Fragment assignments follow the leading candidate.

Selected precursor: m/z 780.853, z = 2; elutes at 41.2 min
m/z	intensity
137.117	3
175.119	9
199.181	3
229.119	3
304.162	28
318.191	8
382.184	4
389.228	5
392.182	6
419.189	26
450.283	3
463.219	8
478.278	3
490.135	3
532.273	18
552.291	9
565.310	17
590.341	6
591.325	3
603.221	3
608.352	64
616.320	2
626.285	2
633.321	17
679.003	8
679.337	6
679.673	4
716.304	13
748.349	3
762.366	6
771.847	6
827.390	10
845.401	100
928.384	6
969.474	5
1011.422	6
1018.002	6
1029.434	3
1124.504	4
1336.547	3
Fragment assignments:
175.119,y(1)
304.162,y(2)
419.189,y(3)
532.273,y(4)
633.321,y(5)
748.349,y(6)
845.401,y(7)
478.278,b(4)
565.310,b(5)
716.304,b(6)
928.384,b(8)
1029.434,b(9)
827.390,y(7)-H2O
1011.422,b(9)-H2O
1124.504,b(10)-H2O
199.181,a(2)
450.283,a(4)
771.847,parent-H2O++
229.119,internal-ID
490.135,internal-NHSC[Trioxidation]
Candidate: IINHSC[Trioxidation]PDTIDER, 90%
Formula: C62H101N19O26S; Theoretical neutral mass: 1559.6886 Da; Share of listed intensity explained: 64%

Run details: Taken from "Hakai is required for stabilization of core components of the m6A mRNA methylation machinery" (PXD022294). The sample is from Drosophila melanogaster. Sample details: strain: S2R+; material: cells; silac mix: Hakai knockdown (heavy) vs lacZ control knockdown (light), forward. The digest was prepared with trypsin. Run on Q Exactive Plus, fragmented with HCD.